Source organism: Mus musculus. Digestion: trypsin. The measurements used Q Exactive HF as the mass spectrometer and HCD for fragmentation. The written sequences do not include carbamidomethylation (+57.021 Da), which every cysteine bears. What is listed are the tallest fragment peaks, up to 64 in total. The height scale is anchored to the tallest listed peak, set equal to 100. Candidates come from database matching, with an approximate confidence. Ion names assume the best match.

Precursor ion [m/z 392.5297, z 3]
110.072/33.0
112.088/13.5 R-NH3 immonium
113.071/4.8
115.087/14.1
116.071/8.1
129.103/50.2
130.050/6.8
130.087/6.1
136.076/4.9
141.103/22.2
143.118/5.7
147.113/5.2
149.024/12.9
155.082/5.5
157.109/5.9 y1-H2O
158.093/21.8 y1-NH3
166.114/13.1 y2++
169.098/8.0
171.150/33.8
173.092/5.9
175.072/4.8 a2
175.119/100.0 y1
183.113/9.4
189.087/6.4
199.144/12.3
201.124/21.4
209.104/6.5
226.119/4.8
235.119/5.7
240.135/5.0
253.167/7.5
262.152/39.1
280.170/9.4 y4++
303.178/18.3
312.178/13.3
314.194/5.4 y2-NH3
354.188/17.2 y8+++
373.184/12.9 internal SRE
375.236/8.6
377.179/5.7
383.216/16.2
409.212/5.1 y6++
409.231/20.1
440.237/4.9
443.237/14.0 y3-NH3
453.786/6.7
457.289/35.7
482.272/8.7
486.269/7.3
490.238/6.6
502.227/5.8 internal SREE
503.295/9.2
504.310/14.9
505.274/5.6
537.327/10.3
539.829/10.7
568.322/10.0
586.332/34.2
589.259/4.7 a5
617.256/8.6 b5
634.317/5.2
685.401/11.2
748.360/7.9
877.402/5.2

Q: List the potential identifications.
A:
#1 DSREEVERR, 95%